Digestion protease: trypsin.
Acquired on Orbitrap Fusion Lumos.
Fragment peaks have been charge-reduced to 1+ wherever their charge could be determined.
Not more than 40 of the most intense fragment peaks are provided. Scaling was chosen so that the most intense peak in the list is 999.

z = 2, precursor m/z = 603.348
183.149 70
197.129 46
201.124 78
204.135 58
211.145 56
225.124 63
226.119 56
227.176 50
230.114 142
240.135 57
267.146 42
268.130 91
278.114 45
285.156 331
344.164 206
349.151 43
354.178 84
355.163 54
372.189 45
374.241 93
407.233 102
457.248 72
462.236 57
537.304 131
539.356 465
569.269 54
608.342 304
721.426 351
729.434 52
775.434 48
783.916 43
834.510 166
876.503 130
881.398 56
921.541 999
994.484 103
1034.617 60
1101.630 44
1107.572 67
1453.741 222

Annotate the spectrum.
- 374.24: y3
- 537.30: y4
- 608.34: y5
- 721.43: y6
- 834.51: y7
- 921.54: y8
- 1034.62: y9
- 285.16: b3
- 372.19: b4
- 267.15: b3-H2O
- 268.13: b3-NH3
- 354.18: b4-H2O
- 355.16: b4-NH3
- 201.12: internal IS
- 227.18: internal LI
- 278.11: internal YN
- 349.15: internal AYN
- 462.24: internal IAYN

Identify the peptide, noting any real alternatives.
- NGISLIAYNIK (0.99)

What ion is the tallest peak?
What appears at m/z 921.541 is y8, namely the last 8 residues (SLIAYNIK), charge 1+.

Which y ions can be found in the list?
y3, y4, y5, y6, y7, y8 and y9.